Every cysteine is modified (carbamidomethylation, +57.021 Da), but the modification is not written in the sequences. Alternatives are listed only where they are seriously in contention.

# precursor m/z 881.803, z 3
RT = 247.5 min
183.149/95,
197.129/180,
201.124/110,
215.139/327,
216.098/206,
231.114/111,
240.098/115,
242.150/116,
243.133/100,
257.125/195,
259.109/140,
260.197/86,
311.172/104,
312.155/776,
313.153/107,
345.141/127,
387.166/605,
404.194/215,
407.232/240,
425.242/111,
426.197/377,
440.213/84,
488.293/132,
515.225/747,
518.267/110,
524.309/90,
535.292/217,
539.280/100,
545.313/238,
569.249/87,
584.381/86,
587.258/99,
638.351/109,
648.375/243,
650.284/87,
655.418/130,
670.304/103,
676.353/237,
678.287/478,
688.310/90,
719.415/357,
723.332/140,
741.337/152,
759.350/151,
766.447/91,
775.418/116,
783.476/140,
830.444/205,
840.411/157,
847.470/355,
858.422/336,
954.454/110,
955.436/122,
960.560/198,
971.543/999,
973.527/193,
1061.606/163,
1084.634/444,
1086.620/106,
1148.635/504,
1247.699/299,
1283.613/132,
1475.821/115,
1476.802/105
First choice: EISQETAVNPVDIVSTLQALQM[+15.9949]LK
Assignment confidence: firm
Monoisotopic mass: 2642.3837 Da
Matched intensity: 60%
Backbone bonds with an ion: 17 of 23
Species: Homo sapiens
Neutral mass: 2642.387 Da
Order not fixed by the main ion series: E1-I2, S3-E5, N9-V11, L23-K24
Peak annotations: 197.129 -> internal PV, 201.124 -> internal IS, 215.139 -> a2, 216.098 -> internal SQ, 242.150 -> internal LQ, 243.133 -> b2, 260.197 -> y2, 311.172 -> internal VNP, 312.155 -> b3-18, 345.141 -> internal SQE, 407.232 -> y3, 425.242 -> internal PVDI, 426.197 -> internal NPVD, 440.213 -> b4-18, 518.267 -> y4-17, 524.309 -> internal PVDIV, 535.292 -> y4, 569.249 -> b5-18, 584.381 -> y5-64, 587.258 -> b5, 648.375 -> y5, 655.418 -> y6-64, 670.304 -> b6-18, 688.310 -> b6, 719.415 -> y6, 741.337 -> b7-18, 759.350 -> b7, 783.476 -> y7-64, 830.444 -> y7-17, 840.411 -> b8-18, 847.470 -> y7, 858.422 -> b8, 954.454 -> b9-18, 955.436 -> b9-17, 960.560 -> y8, 1061.606 -> y9, 1084.634 -> y10-64, 1148.635 -> y10, 1247.699 -> y11, 1283.613 -> b12, 1475.821 -> y13

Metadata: The sample derives from Homo sapiens. Recorded for this sample: material: cell line; strain: CAOV3. Digest: trypsin. Fragmentation | HCD.